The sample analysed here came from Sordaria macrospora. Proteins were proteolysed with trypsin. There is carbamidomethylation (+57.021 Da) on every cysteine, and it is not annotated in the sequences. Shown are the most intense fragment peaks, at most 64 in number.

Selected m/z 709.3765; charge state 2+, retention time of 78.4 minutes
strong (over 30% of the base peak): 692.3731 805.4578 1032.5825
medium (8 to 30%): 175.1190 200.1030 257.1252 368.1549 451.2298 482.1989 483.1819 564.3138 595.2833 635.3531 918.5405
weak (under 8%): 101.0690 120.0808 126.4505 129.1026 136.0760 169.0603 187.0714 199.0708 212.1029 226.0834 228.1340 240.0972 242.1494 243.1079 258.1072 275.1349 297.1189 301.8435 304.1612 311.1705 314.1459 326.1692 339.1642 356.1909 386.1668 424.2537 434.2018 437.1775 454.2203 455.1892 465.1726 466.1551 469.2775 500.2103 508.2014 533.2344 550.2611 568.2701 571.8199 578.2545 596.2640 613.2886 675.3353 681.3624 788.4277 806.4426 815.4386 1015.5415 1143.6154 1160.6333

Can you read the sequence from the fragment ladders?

For the precursor at m/z 709.3765 in charge state 2+, the neutral mass is 1416.738 Da.

y series (read from the C-terminus; start 19.018, water plus a proton):
y1 175.1190: +156.1012 = R
y2 304.1612: +129.0422 = E
y3 451.2298: +147.0686 = F
y4 564.3138: +113.0840 = L/I
y5 635.3531: +71.0393 = A
y6 692.3731: +57.0200 = G
y7 805.4578: +113.0847 = L/I
y8 918.5405: +113.0827 = L/I
y9 1032.5825: +114.0420 = N
y10 1160.6333: +128.0508 = Q
Going from the last y ion to the whole peptide (MH+): 257.11 = maybe A + W, or E + Q; order not shown

With a proton (1.007) as the starting point, the b ladder from the N-terminus reads:
b? 187.0714: +186.0641 = maybe W, or A + D, or E + G; order not shown
b? 258.1072: +71.0358 = A
b? 386.1668: +128.0596 = Q
b? 500.2103: +114.0435 = N
b? 613.2886: +113.0783 = L/I

These steps get as far as <186.0641>AQNLLGALFER, leaving the gaps open. Any L could be I.

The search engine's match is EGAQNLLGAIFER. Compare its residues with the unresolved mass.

186.0641: EG, 186.064 by calculation
Its calculated mass is 1416.736 Da, and the precursor gives 1416.738.

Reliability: 0.99
Labelled peaks: y1 (175.1190), y2 (304.1612), y3 (451.2298), y4 (564.3138), y5 (635.3531), y6 (692.3731), y7 (805.4578), y8 (918.5405), y9 (1032.5825), y10 (1160.6333), b2 (187.0714), b3 (258.1072), b4 (386.1668), b5 (500.2103), b6 (613.2886), y3-NH3 (434.2018), y7-NH3 (788.4277), y10-NH3 (1143.6154), y10-H2O^2+ (571.8199), b2-H2O (169.0603), b3-H2O (240.0972), b4-H2O (368.1549), b5-H2O (482.1989), b5-NH3 (483.1819), b6-H2O (595.2833), b6-NH3 (596.2640), internal AQ (200.1030), internal NL (228.1340), internal LGA (242.1494), internal QN (243.1079), internal GAQ (257.1252), internal AQN (314.1459), internal QNL (356.1909), internal QNLL (469.2775), imm F (120.0808)